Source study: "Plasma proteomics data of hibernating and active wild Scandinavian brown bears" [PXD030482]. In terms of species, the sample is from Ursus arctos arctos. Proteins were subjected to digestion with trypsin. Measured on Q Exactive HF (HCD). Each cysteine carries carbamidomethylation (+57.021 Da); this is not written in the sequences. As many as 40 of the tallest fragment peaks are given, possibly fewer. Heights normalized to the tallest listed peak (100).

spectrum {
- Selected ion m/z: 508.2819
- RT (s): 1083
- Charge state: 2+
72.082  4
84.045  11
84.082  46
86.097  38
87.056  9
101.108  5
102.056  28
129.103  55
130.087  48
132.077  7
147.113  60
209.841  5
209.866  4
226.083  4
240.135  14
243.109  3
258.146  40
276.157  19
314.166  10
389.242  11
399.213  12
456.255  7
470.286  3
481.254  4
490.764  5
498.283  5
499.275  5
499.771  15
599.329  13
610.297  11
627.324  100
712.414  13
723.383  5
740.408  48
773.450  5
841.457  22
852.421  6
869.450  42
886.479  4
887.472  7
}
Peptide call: NQRVEIEK (99%)
Observed mass: 1014.549 Da
Order taken from the database: N1-Q2
Identified fragments: 72.082 Imm-V | 84.045 Imm-E-H2O | 84.082 Imm-K-NH3 | 86.097 Imm-L/I | 87.056 a1 | 101.108 Imm-K | 102.056 Imm-E | 129.103 y1-H2O | 130.087 y1-NH3 | 147.113 y1 | 226.083 b2-NH3 | 243.109 b2 | 258.146 y2-H2O | 276.157 y2 | 314.166 b5(2+) | 389.242 y3 | 399.213 b3 | 470.286 a4 | 481.254 b4-NH3 | 498.283 b4 | 499.275 p-H2O(2+) | 499.771 p-NH3(2+) | 599.329 a5 | 610.297 b5-NH3 | 627.324 b5 | 712.414 a6 | 723.383 b6-NH3 | 740.408 b6 | 773.450 y6 | 841.457 a7 | 852.421 b7-NH3 | 869.450 b7